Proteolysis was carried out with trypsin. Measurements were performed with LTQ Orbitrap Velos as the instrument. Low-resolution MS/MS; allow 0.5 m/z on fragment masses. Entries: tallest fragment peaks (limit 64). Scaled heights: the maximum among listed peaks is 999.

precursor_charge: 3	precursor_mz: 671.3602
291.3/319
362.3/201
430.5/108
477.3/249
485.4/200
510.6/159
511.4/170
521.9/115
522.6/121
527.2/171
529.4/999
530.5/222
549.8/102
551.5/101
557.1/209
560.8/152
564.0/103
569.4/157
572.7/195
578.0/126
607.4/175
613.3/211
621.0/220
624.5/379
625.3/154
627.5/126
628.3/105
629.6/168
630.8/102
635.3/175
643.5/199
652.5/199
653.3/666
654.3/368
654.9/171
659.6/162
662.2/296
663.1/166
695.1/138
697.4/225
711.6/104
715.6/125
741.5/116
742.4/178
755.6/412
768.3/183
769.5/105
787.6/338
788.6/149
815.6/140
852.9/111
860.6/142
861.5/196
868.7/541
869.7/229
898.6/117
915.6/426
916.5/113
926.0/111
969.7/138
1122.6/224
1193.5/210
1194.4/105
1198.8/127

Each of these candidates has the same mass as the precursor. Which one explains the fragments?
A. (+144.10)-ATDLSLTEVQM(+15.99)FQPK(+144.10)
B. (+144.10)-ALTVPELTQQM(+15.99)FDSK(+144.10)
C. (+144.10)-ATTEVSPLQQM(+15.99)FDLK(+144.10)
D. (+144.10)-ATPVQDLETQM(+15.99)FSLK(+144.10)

B

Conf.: very high, 99%
Explained peaks: 291.3 = y1; 430.5 = b3; 485.4 = b8 2+; 511.4 = b4-H2O; 522.6 = y7 2+; 529.4 = b4; 530.5 = b4 isotope; 629.6 = y9 2+; 742.4 = y11 2+; 755.6 = b6; 787.6 = y5; 788.6 = y5 isotope; 861.5 = b14 2+; 868.7 = b7; 869.7 = b7 isotope; 898.6 = y6-NH3; 915.6 = y6; 916.5 = y6 isotope; 969.7 = b8